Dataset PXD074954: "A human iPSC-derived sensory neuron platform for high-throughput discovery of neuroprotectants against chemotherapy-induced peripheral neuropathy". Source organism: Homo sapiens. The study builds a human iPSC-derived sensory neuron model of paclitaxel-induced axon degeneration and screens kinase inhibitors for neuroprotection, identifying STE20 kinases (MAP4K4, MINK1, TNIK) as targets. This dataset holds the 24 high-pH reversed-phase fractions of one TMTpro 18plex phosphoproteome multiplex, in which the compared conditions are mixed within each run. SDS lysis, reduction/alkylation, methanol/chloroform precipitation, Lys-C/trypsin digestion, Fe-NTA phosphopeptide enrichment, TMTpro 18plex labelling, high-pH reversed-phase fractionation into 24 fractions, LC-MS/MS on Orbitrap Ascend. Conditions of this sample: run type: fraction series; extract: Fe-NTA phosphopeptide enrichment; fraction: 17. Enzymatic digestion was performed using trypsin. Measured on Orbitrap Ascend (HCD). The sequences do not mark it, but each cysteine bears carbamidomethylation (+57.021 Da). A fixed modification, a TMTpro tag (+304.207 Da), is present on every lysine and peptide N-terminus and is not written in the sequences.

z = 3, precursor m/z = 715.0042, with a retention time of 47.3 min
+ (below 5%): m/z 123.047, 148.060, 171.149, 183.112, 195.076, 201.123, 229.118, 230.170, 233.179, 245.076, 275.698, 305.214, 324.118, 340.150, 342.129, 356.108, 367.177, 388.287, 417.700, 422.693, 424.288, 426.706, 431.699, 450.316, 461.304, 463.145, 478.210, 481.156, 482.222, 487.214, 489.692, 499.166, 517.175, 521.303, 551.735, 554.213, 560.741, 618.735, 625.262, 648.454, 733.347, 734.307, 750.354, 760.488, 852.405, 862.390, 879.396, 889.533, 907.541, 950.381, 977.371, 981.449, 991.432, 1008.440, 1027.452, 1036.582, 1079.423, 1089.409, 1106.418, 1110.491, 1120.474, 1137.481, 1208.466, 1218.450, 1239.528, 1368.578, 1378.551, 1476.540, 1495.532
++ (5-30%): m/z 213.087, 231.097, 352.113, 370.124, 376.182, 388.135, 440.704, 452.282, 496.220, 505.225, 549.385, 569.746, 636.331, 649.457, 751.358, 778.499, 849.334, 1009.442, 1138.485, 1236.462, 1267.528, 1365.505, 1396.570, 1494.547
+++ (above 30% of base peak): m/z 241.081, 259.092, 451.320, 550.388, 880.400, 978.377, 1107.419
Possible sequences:
1) FS[+79.9663]DDEEEEEVVK (secure)
Formula: C77[13C]14H142N15[15N]4O37P | Monoisotopic mass: 2141.9903 Da | Explained intensity: 80% | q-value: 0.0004 | Protein: Protein PRRC2B (PRRC2B, Q5JSZ5) | Protein's organism: Homo sapiens | Neutral mass: 2141.991 Da
Matched peaks: 550.388 is y2; 451.320 is y1; 259.092 is int EE; 241.081 is int EE-H2O; 1107.419 is b6; 978.377 is b5; 880.400 is b5-H3PO4; 1009.442 is b6-H3PO4; 751.358 is b4-H3PO4; 649.457 is y3; 1236.462 is b7; 1138.485 is b7-H3PO4; 849.334 is b4; 1396.570 is b9-H3PO4; 370.124 is int EEE-H2O; 778.499 is y4; 1494.547 is b9; 388.135 is int EEE; 1267.528 is b8-H3PO4; 636.331 is b3-H3PO4; 1365.505 is b8; 231.097 is int EE-CO; 452.282 is b1; 734.307 is b3; 305.214 is intact tag; 907.541 is y5; 201.123 is int EV-CO; 521.303 is b2-H3PO4; 1089.409 is b6-H2O; 760.488 is y4-H2O; 950.381 is a5; 275.698 is y2²⁺; 1218.450 is b7-H2O; 245.076 is int DE; 1079.423 is a6; 517.175 is int EEEE; 1036.582 is y6; 1476.540 is b9-H2O; 229.118 is int EV; 1208.466 is a7; 889.533 is y5-H2O; 424.288 is a1